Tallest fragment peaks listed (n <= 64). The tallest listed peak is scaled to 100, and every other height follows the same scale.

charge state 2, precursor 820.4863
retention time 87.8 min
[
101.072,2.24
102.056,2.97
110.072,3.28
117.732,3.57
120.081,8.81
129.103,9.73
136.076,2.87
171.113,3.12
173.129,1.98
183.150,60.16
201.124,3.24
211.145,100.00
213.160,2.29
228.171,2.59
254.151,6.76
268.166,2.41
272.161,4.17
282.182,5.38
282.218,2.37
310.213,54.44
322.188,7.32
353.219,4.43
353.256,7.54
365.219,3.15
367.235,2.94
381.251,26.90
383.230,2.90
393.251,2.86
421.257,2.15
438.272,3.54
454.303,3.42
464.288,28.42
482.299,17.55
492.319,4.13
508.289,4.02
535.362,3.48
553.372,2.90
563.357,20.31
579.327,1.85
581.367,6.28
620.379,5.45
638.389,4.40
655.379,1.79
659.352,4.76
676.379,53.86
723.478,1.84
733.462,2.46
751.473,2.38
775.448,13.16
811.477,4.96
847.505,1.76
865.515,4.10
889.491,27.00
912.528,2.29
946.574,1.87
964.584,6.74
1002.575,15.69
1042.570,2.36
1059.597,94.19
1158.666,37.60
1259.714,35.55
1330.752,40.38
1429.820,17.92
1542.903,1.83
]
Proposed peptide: PLVATVGLNVPASVRF (0.99)
PTMs: none | Chemical formula: C76H126N20O20 | Bond coverage: 14 of 15 | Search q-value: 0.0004 | From protein: Cytochrome b-c1 complex subunit Rieske, mitochondrial (Uqcrfs1, Q9CR68) | Location: 63-78 | Taxon: Mus musculus | Precursor neutral mass: 1638.958 Da
Annotation: 120.081 -> imm. F; 171.113 -> internal VA; 173.129 -> internal TV-CO; 183.150 -> a2; 201.124 -> internal TV; 211.145 -> b2; 213.160 -> internal LV; 254.151 -> internal VAT-H2O; 268.166 -> internal VPA; 272.161 -> internal VAT; 282.218 -> a3; 310.213 -> b3; 322.188 -> y2; 353.256 -> a4; 381.251 -> b4; 421.257 -> y3; 454.303 -> a5; 464.288 -> b5-H2O; 482.299 -> b5; 508.289 -> y4; 553.372 -> a6; 563.357 -> b6-H2O; 579.327 -> y5; 581.367 -> b6; 620.379 -> b7-H2O; 638.389 -> b7; 659.352 -> y6-NH3; 676.379 -> y6; 723.478 -> a8; 733.462 -> b8-H2O; 751.473 -> b8; 775.448 -> y7; 811.477 -> precursor-H2O(2+); 847.505 -> b9-H2O; 865.515 -> b9; 889.491 -> y8; 946.574 -> b10-H2O; 964.584 -> b10; 1002.575 -> y9; 1042.570 -> y10-NH3; 1059.597 -> y10; 1158.666 -> y11; 1259.714 -> y12; 1330.752 -> y13; 1429.820 -> y14; 1542.903 -> y15

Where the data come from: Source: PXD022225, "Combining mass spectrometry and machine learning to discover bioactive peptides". Material from Mus musculus was analysed. Peptidome map of seven metabolically active mouse tissues (liver, muscle, ileum, brain, pancreas, epididymal and subcutaneous fat) from four diabetes-research mouse groups: leptin receptor-deficient db/db versus db/+ on C57BL/KS, and C57BL/6J on low-fat versus high-fat diet, with 12 animals per group. The data were used to train a machine learning model that ranks candidate bioactive peptides, some of which were then tested for function. The sample: material: brain; strain: C57BL/KS; genotype: Lepr db/+; health: lean control; time: age 15 weeks. No enzymatic digestion preceded the measurement of these peptides. For these spectra the fragmentation method was HCD.